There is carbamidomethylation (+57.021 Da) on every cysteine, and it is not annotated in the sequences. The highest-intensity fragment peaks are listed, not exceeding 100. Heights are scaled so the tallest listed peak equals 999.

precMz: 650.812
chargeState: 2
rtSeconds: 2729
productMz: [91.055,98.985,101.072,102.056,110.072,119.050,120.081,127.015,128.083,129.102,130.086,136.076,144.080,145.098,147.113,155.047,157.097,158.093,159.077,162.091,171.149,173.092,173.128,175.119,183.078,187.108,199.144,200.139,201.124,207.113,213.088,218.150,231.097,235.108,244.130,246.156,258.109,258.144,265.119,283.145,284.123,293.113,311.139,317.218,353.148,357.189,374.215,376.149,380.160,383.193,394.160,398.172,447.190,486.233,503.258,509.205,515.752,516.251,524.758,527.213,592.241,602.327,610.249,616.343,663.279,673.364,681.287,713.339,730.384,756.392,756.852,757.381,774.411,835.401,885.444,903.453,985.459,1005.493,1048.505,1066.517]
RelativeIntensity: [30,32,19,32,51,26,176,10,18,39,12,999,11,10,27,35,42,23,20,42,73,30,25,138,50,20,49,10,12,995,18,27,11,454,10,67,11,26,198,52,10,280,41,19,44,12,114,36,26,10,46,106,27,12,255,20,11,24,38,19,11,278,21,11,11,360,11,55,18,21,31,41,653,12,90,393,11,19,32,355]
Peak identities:
- 136.08: immonium Y
- 207.11: a2
- 774.41: y7
- 235.11: b2
- 903.45: y8
- 673.36: y6
- 1066.52: y9
- 293.11: internal-YE
- 602.33: y5
- 503.26: y4
- 265.12: internal-YE-CO
- 120.08: immonium F
- 175.12: y1
- 374.22: y3
- 398.17: b3
- 885.44: y8-H2O
- 246.16: y2
- 283.15: internal-FY-CO
- 394.16: internal-YET
- 311.14: internal-FY
- 757.38: y7-NH3
- 524.76: y9-H2O(2+)
- 376.15: internal-YET-H2O
- 1048.51: y9-H2O
- 102.06: immonium E
- 173.09: internal-TA
- 380.16: b3-H2O
- 158.09: y1-NH3
- 610.25: b5-H2O
- 509.21: b4-H2O
- 527.21: b4
- 101.07: immonium Q
- 213.09: internal-ET-H2O
- 357.19: y3-NH3
- 486.23: y4-NH3
- 681.29: b6-H2O
- 231.10: internal-ET
- 258.11: internal-EQ
- 145.10: internal-TA-CO
Best hit: SFYETAVEQAR
How sure: 99%
Chemical formula: C57H85N15O20; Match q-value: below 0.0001; Protein match: aldehyde dehydrogenase (NAD(+)) (Pden_2755, A1B5P5); Location: 296-306; Precursor neutral mass: 1299.609 Da

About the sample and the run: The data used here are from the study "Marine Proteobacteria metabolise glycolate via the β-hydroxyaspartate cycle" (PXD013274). Sample source (organism): Paracoccus denitrificans PD1222. Sample conditions: strain: PD1222; material: cells; time: mid-exponential phase; extract: SDS lysate, tryptic peptides (SP3). Protein digestion was performed with trypsin. The instrument in this experiment was Q Exactive.